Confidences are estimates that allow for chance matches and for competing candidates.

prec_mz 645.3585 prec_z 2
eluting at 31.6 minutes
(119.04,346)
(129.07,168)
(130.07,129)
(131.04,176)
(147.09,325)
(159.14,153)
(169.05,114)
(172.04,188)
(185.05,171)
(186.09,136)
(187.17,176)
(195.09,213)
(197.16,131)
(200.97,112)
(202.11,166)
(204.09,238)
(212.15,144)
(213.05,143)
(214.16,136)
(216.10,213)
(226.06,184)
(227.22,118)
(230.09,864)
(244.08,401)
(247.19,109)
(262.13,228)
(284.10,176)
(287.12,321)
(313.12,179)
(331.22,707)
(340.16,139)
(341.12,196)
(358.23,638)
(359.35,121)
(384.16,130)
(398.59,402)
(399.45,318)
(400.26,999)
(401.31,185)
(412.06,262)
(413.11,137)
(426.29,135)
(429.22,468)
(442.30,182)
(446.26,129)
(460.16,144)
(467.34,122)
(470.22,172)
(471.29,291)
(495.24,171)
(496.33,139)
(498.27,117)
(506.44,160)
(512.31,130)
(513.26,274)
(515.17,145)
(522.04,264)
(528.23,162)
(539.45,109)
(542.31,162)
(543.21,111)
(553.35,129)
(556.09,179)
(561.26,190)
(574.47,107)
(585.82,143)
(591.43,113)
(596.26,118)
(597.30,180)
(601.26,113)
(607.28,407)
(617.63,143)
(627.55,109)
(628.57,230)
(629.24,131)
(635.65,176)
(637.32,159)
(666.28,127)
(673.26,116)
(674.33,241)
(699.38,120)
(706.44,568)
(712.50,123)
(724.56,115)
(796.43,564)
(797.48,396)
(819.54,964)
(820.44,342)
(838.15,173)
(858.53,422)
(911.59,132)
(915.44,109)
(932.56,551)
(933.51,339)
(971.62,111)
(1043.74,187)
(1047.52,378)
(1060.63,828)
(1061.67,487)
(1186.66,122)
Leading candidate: TQQIIVFEPSK
Confidence: confident, 98%
Modifications: none | Molecular formula: C59H96N14O18 | Theoretical neutral mass: 1288.7027 Da | Cleavages seen: 8 of 10 | Protein: Peptidase C45 acyl-coenzyme A:6-aminopenicillanic acid acyl-transferase (Ccel_3232, B8I0W6) | Species: Ruminiclostridium cellulolyticum | Neutral mass: 1288.702 Da | Order not shown by the fragments: T1-Q2, P9-S10
Annotated peaks: 147.09 (y1), 331.22 (y3), 460.16 (y4), 607.28 (y5), 706.44 (y6), 819.54 (y7), 932.56 (y8), 1060.63 (y9), 230.09 (b2), 358.23 (b3), 471.29 (b4), 442.30 (y4-H2O), 212.15 (b2-H2O), 340.16 (b3-H2O), 341.12 (b3-NH3), 202.11 (a2), 359.35 (b3 M+1), 820.44 (y7 M+1), 933.51 (y8 M+1), 1061.67 (y9 M+1)

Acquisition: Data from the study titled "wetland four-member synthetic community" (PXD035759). Sample conditions: organism: Ruminiclostridium cellulolyticum + Desulfovibrio vulgaris + Methanospirillum hungatei + Methanosaeta concilii; strain: H10 + Hildenborough + JF-1 + GP6; material: cells (quad-culture cell pellet); medium: modified VM medium with 10 g/L cellulose. The protein sample was treated with trypsin for digestion. Instrument: LTQ Orbitrap Elite, HCD. Fragments were measured at unit resolution, so match them within 0.5 m/z.